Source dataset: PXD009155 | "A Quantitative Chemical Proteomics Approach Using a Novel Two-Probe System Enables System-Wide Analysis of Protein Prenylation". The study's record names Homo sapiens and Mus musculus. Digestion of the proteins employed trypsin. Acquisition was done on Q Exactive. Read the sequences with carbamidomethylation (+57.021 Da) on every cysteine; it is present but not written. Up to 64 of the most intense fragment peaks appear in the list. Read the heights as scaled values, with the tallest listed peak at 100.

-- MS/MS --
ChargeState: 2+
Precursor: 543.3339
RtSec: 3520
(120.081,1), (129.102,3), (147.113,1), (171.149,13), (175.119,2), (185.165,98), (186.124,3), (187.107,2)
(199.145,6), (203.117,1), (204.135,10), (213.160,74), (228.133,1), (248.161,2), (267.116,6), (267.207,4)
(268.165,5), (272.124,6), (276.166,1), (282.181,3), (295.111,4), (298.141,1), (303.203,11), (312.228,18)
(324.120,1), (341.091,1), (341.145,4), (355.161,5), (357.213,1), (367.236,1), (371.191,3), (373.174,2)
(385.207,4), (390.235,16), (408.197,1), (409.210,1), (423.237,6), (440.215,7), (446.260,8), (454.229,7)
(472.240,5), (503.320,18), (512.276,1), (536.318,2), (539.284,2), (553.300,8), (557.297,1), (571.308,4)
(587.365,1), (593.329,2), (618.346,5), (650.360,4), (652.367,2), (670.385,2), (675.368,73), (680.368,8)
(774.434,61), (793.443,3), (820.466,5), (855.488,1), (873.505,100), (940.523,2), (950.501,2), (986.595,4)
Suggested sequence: VIVVGDLSVGK
Posterior probability: 0.99
Formula: C49H88N12O15; Monoisotopic mass: 1084.6492 Da; Share of listed intensity explained: 81%
Peak identities: 147.113 y1 | 204.135 y2 | 303.203 y3 | 390.235 y4 | 503.320 y5 | 618.346 y6 | 675.368 y7 | 774.434 y8 | 873.505 y9 | 986.595 y10 | 213.160 b2 | 312.228 b3 | 129.102 y1-H2O | 186.124 y2-H2O | 187.107 y2-NH3 | 855.488 y9-H2O | 185.165 a2 | 171.149 VV-CO internal | 199.145 VV internal | 272.124 VGD internal | 357.213 LSVG internal | 371.191 VVGD internal | 373.174 GDLS internal | 385.207 VGDL internal